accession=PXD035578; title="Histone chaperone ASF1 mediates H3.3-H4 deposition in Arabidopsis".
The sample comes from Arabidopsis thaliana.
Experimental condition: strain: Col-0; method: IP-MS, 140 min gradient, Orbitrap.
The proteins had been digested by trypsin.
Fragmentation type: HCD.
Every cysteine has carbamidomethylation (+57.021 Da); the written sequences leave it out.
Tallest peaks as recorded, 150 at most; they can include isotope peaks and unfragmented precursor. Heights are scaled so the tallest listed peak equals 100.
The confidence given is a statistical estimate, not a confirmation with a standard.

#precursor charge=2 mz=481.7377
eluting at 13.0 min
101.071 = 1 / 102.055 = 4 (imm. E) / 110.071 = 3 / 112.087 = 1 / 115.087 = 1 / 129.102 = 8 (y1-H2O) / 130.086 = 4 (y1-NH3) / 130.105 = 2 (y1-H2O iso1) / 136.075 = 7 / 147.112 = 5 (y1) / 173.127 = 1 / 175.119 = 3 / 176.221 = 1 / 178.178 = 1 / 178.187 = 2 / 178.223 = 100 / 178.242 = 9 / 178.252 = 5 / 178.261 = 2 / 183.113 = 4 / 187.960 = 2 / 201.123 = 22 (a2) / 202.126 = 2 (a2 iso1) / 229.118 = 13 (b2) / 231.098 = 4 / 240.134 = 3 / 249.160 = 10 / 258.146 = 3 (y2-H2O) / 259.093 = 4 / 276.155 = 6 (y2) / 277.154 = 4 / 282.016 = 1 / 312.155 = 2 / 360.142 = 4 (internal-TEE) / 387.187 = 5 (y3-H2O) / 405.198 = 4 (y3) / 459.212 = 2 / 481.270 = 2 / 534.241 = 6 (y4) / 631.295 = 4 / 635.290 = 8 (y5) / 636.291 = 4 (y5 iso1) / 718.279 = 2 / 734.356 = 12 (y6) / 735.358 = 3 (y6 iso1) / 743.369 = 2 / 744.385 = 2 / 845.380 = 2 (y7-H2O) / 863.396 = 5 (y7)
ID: VEVTEEEK - confident
Monoisotopic mass: 961.4604 Da
Bonds covered: 7 of 7
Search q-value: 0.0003
Precursor neutral mass: 961.461 Da
Order not fixed by the main ion series: none